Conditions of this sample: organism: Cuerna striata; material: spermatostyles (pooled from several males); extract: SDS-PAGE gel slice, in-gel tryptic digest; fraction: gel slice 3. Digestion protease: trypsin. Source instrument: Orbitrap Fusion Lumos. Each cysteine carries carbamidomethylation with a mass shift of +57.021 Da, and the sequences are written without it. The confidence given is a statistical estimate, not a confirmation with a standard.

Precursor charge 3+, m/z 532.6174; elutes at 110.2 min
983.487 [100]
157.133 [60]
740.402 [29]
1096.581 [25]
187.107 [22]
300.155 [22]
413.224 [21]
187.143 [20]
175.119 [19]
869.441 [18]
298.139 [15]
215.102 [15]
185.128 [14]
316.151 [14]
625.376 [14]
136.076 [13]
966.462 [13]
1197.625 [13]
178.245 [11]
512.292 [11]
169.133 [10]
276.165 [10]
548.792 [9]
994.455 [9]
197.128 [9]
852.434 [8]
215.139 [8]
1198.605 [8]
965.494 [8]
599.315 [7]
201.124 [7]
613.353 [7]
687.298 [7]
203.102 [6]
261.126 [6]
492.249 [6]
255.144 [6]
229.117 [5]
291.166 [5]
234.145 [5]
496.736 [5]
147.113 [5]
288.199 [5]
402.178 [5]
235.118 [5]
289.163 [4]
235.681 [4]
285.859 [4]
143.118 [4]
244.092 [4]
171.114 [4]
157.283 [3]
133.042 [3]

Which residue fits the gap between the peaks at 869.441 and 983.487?
The spacing of 114.046 matches asparagine (N), whose residue mass is 114.043.

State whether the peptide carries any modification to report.
No, there is none to report.

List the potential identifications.
AIDVTINEDLVHTR [99%]

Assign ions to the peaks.
* 157.13 = a2
* 175.12 = y1
* 185.13 = b2
* 187.11 = int. DV-CO
* 187.14 = int. TI-CO
* 197.13 = int. TI-H2O
* 201.12 = int. VT
* 215.10 = int. DV
* 215.14 = int. TI
* 229.12 = int. ID
* 244.09 = int. NE
* 276.17 = y2
* 298.14 = int. DVT-H2O
* 300.16 = b3
* 316.15 = int. DVT
* 413.22 = y3
* 492.25 = y8++
* 512.29 = y4
* 548.79 = y9++
* 599.32 = y10++
* 613.35 = b6
* 625.38 = y5
* 740.40 = y6
* 869.44 = y7
* 966.46 = y8-NH3
* 983.49 = y8
* 1096.58 = y9
* 1197.63 = y10

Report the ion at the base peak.
At m/z 983.487: y8, corresponding to the last 8 residues (NEDLVHTR), charge 1+.